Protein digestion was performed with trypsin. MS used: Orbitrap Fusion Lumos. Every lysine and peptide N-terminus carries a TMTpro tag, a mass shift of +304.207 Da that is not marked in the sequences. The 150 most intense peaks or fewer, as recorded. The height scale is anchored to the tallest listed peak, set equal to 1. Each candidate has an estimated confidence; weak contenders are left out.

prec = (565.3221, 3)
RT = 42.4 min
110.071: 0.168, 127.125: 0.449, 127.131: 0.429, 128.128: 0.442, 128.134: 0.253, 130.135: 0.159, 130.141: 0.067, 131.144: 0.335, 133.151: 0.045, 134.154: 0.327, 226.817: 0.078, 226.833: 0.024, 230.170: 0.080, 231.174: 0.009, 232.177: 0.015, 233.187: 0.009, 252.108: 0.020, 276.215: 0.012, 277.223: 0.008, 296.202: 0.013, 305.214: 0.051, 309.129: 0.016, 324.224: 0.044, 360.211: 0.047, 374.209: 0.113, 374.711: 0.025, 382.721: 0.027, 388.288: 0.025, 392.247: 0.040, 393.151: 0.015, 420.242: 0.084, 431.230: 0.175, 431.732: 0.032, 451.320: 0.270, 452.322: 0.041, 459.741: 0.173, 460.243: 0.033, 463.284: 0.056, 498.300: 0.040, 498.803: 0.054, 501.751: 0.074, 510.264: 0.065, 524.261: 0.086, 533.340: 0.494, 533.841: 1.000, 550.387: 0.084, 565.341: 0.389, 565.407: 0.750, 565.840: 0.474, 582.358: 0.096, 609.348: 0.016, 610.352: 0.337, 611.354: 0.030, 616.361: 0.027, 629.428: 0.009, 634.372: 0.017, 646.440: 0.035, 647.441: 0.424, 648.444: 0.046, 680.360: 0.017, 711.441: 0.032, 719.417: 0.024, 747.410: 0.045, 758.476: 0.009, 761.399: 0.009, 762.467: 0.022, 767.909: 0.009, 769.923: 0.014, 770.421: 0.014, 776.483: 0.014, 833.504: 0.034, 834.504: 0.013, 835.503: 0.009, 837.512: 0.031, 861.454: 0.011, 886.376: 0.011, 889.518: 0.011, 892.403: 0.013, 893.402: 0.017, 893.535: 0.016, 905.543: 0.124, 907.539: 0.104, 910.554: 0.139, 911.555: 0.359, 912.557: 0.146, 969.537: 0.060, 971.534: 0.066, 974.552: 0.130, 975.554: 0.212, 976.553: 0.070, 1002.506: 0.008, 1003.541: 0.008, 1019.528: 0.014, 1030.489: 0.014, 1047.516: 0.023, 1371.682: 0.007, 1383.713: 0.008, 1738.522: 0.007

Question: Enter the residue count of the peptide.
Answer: Its length is 10 residues.

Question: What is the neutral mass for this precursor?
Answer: 1692.944 Da, found by subtracting 1.00728 from the m/z and multiplying the difference by 3.

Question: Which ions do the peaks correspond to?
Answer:
451.32,y1+
550.39,y2+
647.44,y3+
324.22,y3++
776.48,y4+
833.50,y5+
463.28,b2+
610.35,b3+
747.41,b4+
374.21,b4++
861.45,b5+
431.23,b5++
459.74,b6++
1047.52,b7+
524.26,b7++
629.43,y3-H2O+
758.48,y4-H2O+
1030.49,b7-NH3+
582.36,a3+
719.42,a4+
1019.53,a7+
309.13,HNG internal
110.07,Imm-H
305.21,whole tag
127.13,reporter ion
127.13,reporter ion
128.13,reporter ion
128.13,reporter ion
130.14,reporter ion
130.14,reporter ion
131.14,reporter ion
133.15,reporter ion
134.15,reporter ion
374.71,b4++ isotope
431.73,b5++ isotope
452.32,y1+ isotope
460.24,b6++ isotope
611.35,b3+ isotope
648.44,y3+ isotope
834.50,y5+ isotope
835.50,y5+ 2nd isotope

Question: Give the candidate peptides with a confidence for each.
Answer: TGFHNGEPVK [almost certain]

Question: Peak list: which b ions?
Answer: b2, b3, b4, b5, b6 and b7.

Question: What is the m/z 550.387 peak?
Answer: The ion y2+ gives the peak at m/z 550.387; it corresponds to the last 2 residues (VK), charge 1+.